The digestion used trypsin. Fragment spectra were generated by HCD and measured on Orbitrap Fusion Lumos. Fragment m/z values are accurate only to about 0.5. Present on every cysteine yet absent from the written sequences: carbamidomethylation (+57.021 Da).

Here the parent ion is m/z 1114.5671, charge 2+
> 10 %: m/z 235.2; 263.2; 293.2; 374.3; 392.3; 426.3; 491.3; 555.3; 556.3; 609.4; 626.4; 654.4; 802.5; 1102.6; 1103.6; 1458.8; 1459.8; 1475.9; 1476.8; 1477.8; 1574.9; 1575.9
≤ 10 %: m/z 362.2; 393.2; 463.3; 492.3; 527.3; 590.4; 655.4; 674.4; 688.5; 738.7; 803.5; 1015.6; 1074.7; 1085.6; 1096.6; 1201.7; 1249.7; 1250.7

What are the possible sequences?
YVYEVVPEFSNVNSNIVQK - almost certain

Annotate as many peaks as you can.
235.2 a2, 263.2 b2, 374.3 y3, 426.3 b3, 527.3 a4, 555.3 b4, 556.3 b4+i, 626.4 a5, 654.4 b5, 655.4 b5+i, 688.5 y6, 738.7 y13^2, 802.5 y7, 803.5 y7+i, 1015.6 y9, 1085.6 y10-17, 1102.6 y10, 1103.6 y10+i, 1249.7 y11, 1250.7 y11+i, 1458.8 y13-17, 1459.8 y13-17+i, 1475.9 y13, 1476.8 y13+i, 1574.9 y14, 1575.9 y14+i

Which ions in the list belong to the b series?
b2, b3, b4 and b5.

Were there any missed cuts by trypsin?
Zero.

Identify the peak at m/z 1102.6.
The ion y10 gives the peak at m/z 1102.6; it corresponds to the last 10 residues (SNVNSNIVQK), charge 1+.